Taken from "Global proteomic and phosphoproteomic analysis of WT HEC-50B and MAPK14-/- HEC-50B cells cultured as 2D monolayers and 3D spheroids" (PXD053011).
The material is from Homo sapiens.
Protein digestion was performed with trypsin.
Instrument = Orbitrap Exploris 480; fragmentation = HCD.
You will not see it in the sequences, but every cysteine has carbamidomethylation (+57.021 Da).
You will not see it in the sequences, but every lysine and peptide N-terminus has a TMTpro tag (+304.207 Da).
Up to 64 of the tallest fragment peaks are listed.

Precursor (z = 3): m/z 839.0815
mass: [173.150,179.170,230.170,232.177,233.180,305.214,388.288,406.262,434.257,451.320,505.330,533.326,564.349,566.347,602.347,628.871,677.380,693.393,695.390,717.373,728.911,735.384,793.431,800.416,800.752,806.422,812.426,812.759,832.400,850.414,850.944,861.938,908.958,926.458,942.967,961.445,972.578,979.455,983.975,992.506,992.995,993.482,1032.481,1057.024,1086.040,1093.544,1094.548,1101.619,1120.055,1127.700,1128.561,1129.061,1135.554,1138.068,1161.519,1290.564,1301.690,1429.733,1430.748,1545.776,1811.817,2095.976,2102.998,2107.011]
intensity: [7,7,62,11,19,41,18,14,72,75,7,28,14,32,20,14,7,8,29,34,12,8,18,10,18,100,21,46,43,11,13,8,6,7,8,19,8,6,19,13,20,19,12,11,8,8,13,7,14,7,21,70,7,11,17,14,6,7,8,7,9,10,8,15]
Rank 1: EVS(ph)DDEAEEKEDK 99%
Calculated mass: 2514.2196 Da
Error: +1.2 ppm
Backbone bonds with an ion: 11 of 12
Ion assignments:
- y1 +K, 451.320
- y2 +D, 566.347
- y3 +E, 695.390
- y4 +K, 1127.700
- y4(2+), 564.349
- y5(2+) +E, 628.871
- y6(2+) +E, 693.393
- y7(2+) +A, 728.911
- y8(2+) +E, 793.431
- y9(2+) +D, 850.944
- b1 +E, 434.257
- b2 +V, 533.326
- y3-H2O, 677.380
- y11-H3PO4(2+), 942.967
- y12-H3PO4(2+), 992.506
- b3-H3PO4, 602.347
- b4-H3PO4, 717.373
- b5-H3PO4, 832.400
- b6-H3PO4, 961.445
- b7-H3PO4, 1032.481
- b8-H3PO4, 1161.519
- b9-H3PO4, 1290.564
- b10-H3PO4(2+), 861.938
- b11-H3PO4(2+), 926.458
- b12-H3PO4(2+), 983.975
- a1, 406.262
- a2, 505.330
- prec-H3PO4(3+), 806.422
- whole tag, 305.214